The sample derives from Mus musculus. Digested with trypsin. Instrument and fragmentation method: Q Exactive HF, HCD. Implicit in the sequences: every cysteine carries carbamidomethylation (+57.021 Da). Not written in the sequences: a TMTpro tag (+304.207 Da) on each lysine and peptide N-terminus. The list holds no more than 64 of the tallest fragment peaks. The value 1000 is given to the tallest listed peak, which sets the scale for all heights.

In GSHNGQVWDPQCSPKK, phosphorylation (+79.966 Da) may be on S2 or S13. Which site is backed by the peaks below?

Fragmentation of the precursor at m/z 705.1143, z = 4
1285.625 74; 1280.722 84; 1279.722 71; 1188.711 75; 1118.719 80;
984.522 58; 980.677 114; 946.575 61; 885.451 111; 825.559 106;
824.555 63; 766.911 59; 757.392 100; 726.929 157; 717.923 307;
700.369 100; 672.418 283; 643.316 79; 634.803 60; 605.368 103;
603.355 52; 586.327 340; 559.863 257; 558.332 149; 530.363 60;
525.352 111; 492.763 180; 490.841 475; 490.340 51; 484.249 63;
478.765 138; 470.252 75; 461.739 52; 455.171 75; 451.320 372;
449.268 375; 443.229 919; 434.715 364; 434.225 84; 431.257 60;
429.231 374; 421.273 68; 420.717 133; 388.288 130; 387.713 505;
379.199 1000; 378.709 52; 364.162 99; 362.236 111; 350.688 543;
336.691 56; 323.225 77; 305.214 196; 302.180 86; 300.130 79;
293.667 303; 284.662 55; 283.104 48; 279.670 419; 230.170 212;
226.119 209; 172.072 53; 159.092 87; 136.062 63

GSHNGQVWDPQCS[Phospho]PKK, modified at S13. On the basis of b(4) 2+ at 350.688, b(5) 2+ at 379.199 and b(6) 2+ at 443.229, the site that fits is S13, not S2.

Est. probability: 99%
Marked peaks: immonium W 159.092 | internal NG 172.072 | internal PQ 226.119 | b(3)-H2O 2+ 284.662 | b(3) 2+ 293.667 | internal NGQ 300.130 | cleaved tag 305.214 | b(4) 2+ 350.688 | b(1) 362.236 | b(5) 2+ 379.199 | a(2) 421.273 | b(2)-H2O 431.257 | b(6)-H2O 2+ 434.225 | b(6)-NH3 2+ 434.715 | b(6) 2+ 443.229 | b(2) 449.268 | y(1) 451.320 | b(7)-NH3 2+ 484.249 | y(3) 2+ 490.841 | b(7) 2+ 492.763 | y(4)-H3PO4 2+ 525.352 | internal PK 530.363 | a(3) 558.332 | b(3) 586.327 | y(5)-H3PO4 2+ 605.368 | b(9)-NH3 2+ 634.803 | b(9) 2+ 643.316 | b(4) 700.369 | y(7)-H3PO4 2+ 717.923 | b(5) 757.392 | y(7) 2+ 766.911 | b(6) 885.451 | y(3) 980.677 | b(7) 984.522 | b(9) 1285.625